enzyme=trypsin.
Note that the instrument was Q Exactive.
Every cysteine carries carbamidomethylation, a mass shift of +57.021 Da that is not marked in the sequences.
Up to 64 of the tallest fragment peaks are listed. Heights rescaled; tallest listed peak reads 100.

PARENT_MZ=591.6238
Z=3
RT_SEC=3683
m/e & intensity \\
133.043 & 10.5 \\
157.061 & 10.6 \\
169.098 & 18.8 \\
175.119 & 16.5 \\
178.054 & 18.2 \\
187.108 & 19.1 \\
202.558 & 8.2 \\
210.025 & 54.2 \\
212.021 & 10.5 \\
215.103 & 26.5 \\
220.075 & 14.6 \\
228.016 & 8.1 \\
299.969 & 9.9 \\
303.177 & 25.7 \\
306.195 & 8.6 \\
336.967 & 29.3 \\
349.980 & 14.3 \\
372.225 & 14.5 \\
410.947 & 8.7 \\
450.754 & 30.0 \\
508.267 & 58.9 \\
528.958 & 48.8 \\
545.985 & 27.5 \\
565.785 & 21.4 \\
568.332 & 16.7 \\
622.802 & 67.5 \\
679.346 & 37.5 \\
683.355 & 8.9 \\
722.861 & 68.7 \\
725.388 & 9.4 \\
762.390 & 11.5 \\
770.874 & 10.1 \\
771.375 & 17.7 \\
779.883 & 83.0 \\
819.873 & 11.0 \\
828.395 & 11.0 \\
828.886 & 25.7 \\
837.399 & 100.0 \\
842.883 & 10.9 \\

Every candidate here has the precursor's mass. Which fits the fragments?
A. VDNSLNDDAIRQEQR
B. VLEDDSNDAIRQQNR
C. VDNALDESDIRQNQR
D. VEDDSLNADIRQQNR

A

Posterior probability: 99%
What each peak is: {"175.119": "y1", "303.177": "y2", "450.754": "y7^2+", "508.267": "y8^2+", "565.785": "y9^2+", "622.802": "y10^2+", "679.346": "y11^2+", "722.861": "y12^2+", "779.883": "y13^2+", "837.399": "y14^2+", "215.103": "b2", "770.874": "y13-18^2+", "771.375": "y13-17^2+", "828.395": "y14-18^2+", "828.886": "y14-17^2+", "187.108": "a2"}